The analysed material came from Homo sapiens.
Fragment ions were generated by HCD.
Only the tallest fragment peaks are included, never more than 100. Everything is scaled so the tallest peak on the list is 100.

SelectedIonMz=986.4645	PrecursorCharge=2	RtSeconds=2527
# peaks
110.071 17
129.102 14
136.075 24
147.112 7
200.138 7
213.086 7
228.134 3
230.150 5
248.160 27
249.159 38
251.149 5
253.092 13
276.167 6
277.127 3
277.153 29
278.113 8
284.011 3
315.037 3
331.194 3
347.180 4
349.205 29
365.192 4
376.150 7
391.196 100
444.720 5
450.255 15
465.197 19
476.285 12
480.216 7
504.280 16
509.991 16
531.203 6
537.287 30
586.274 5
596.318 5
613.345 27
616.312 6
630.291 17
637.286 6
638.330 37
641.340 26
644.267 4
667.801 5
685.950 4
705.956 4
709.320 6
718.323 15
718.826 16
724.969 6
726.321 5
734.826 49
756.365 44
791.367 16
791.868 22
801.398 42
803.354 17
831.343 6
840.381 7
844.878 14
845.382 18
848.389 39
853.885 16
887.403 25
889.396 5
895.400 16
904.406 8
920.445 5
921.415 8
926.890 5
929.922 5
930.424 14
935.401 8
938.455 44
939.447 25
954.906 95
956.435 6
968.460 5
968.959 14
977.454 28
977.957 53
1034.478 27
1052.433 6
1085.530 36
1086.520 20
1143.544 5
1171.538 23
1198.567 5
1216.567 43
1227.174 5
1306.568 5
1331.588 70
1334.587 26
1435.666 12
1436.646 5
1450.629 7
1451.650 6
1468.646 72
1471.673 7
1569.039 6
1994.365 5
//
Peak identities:
| m/z | ion |
|---|---|
| 110.071 | immonium H |
| 129.102 | y1-18 |
| 136.075 | immonium Y |
| 147.112 | y1 |
| 200.138 | internal NL-28 |
| 228.134 | internal NL |
| 230.150 | y2-18 |
| 248.160 | y2 |
| 249.159 | a2 |
| 251.149 | internal LH |
| 253.092 | internal HD |
| 277.153 | b2 |
| 278.113 | internal YN |
| 331.194 | y3-18 |
| 349.205 | y3 |
| 365.192 | internal NLH |
| 391.196 | b3 |
| 450.255 | y4 |
| 476.285 | a4 |
| 480.216 | internal NLHD |
| 504.280 | b4 |
| 531.203 | internal HDMF |
| 537.287 | y5 |
| 586.274 | b9(2+) |
| 613.345 | a5 |
| 638.330 | y6 |
| 641.340 | b5 |
| 667.801 | b10(2+) |
| 709.320 | b11-18(2+) |
| 718.323 | b11(2+) |
| 718.826 | b11(2+) 13C |
| 726.321 | y12-17(2+) |
| 734.826 | y12(2+) |
| 756.365 | b6 |
| 791.367 | y13(2+) |
| 791.868 | y13(2+) 13C |
| 801.398 | y7 |
| 803.354 | b13-18(2+) |
| 848.389 | y14(2+) |
| 853.885 | b14-18(2+) |
| 887.403 | b7 |
| 904.406 | b15-18(2+) |
| 920.445 | y8-18 |
| 921.415 | y8-17 |
| 929.922 | y15(2+) |
| 938.455 | y8 |
| 977.454 | prec-18(2+) |
| 977.957 | prec-17(2+) |
| 1034.478 | b8 |
| 1085.530 | y9 |
| 1143.544 | a9 |
| 1171.538 | b9 |
| 1198.567 | y10-18 |
| 1216.567 | y10 |
| 1331.588 | y11 |
| 1334.587 | b10 |
| 1450.629 | y12-18 |
| 1468.646 | y12 |
Likeliest peptide: LYNLHDMFHYTSTTTK
How sure: confident
Modified residues: none; Calculated monoisotopic mass: 1970.9196 Da; Mass error: -2.6 ppm; Matched intensity: 75%; Taxon: Homo sapiens; Order not fixed by the main ion series: none